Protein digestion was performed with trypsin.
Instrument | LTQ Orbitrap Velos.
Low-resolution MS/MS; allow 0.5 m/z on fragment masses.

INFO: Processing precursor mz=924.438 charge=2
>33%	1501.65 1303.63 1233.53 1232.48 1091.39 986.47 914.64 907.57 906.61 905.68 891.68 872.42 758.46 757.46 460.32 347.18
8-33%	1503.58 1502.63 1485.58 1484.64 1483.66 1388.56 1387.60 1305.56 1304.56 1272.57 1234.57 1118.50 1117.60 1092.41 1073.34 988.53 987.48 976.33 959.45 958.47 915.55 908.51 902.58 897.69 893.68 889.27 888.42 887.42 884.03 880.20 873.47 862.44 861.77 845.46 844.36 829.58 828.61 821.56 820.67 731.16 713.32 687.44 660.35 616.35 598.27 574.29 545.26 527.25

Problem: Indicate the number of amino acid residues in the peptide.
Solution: 18 residues in total.

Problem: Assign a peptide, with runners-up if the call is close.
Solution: SADASLADMNDPSLITAR (99%)

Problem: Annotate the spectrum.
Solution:
| m/z | ion |
|---|---|
| 347.18 | y3+ +TAR |
| 460.32 | y4+ +I |
| 660.35 | y6+ +SL |
| 757.46 | y7+ +P |
| 872.42 | y8+ +D |
| 986.47 | y9+ +N |
| 1117.60 | y10+ +M |
| 1232.48 | y11+ +D |
| 1303.63 | y12+ +A |
| 845.46 | y16++ |
| 545.26 | b6+ |
| 616.35 | b7+ +A |
| 731.16 | b8+ +D |
| 862.44 | b9+ +M |
| 976.33 | b10+ +N |
| 1091.39 | b11+ +D |
| 1388.56 | b14+ +PSL |
| 1501.65 | b15+ +I |
| 527.25 | b6-H2O+ |
| 598.27 | b7-H2O+ |
| 713.32 | b8-H2O+ |
| 844.36 | b9-H2O+ |
| 1073.34 | b11-H2O+ |
| 1483.66 | b15-H2O+ |
| 758.46 | y7+ 13C |
| 873.47 | y8+ 13C |
| 987.48 | y9+ 13C |
| 1092.41 | b11+ 13C |
| 1118.50 | y10+ 13C |
| 1233.53 | y11+ 13C |
| 1304.56 | y12+ 13C |
| 1502.63 | b15+ 13C |

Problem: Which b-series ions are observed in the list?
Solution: b6, b7, b8, b9, b10, b11, b14 and b15.